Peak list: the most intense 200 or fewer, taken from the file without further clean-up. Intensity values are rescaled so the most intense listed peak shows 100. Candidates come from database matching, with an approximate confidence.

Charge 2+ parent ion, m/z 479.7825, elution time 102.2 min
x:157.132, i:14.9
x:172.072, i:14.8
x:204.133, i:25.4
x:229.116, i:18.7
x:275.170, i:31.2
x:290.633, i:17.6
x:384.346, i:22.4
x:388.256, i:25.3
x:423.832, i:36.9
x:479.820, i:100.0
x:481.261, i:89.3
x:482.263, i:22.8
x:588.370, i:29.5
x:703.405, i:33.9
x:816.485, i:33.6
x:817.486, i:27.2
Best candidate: AALDTVLAGK
Probability correct: 0.99
Runners-up: -
Chemical formula: C42H75N11O14 | Calculated monoisotopic mass: 957.5495 Da | Matched intensity: 41% | Bond coverage: 6 of 9 | Order not fixed by the main ion series: T5-V6, G9-K10
Peaks accounted for: 204.133 (y2); 229.116 (internal LD); 275.170 (y3); 388.256 (y4); 588.370 (y6); 703.405 (y7); 816.485 (y8); 817.486 (y8 13C)

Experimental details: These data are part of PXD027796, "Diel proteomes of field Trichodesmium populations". Sample details: organism: Trichodesmium; material: colonies of mixed morphology; setting: open ocean surface, subtropical Atlantic; extract: SDS protein extract, tryptic digest. Proteins were proteolysed with trypsin. Instrument: Q Exactive HF.